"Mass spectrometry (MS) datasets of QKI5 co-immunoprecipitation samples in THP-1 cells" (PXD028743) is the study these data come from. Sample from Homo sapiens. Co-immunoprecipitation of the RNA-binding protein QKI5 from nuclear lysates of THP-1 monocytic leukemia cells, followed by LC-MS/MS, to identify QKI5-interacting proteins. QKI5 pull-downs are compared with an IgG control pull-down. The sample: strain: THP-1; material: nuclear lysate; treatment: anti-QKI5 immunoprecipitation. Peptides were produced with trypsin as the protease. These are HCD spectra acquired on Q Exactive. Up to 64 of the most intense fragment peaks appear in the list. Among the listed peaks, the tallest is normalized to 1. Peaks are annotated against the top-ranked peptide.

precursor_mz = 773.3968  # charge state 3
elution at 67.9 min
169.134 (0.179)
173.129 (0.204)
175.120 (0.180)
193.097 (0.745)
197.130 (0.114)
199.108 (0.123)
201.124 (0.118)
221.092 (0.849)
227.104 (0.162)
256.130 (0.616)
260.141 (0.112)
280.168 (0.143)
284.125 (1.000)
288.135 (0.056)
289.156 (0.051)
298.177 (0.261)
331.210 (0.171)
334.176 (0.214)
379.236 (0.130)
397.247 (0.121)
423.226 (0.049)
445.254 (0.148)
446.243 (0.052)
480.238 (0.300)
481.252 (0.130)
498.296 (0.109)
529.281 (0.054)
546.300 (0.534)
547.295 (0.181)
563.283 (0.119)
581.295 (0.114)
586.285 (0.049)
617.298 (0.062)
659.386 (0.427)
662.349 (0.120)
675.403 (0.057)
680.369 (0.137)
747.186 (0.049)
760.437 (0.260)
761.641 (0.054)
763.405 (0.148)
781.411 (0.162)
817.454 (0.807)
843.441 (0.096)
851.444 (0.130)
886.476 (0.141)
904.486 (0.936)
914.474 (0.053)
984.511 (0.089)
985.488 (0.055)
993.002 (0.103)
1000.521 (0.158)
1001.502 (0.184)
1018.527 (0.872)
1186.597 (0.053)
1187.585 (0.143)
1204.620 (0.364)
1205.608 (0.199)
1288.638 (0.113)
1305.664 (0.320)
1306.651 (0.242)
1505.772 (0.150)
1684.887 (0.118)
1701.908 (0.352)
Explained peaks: y1 = 175.120, y3 = 331.210, y4 = 445.254, y5 = 546.300, y6 = 659.386, y7 = 760.437, y8 = 817.454, y9 = 904.486, y10 = 1018.527, y11 = 1204.620, y12 = 1305.664, y14 = 1505.772, y16 = 1701.908, y16^2+ = 851.444, y18^2+ = 993.002, b2 = 221.092, b3 = 334.176, b5 = 617.298, b8 = 914.474, y5-NH3 = 529.281, y9-H2O = 886.476, y10-H2O = 1000.521, y10-NH3 = 1001.502, y11-H2O = 1186.597, y11-NH3 = 1187.585, y12-NH3 = 1288.638, y16-NH3 = 1684.887, y18-NH3^2+ = 984.511, a2 = 193.097, internal PV-CO = 169.134, internal VT-CO = 173.129, internal PV = 197.130, internal VT = 201.124, internal PE(cam)-CO = 256.130, internal TW-CO = 260.141, internal PVT-H2O = 280.168, internal PE(cam) = 284.125, internal TW = 288.135, internal PVT = 298.177, internal PVTV = 397.247, internal PVTVT = 498.296, internal PE(cam)PVT = 581.295
Top candidate: GYLPE(cam)PVTVTWNSGTLTNGVR 75%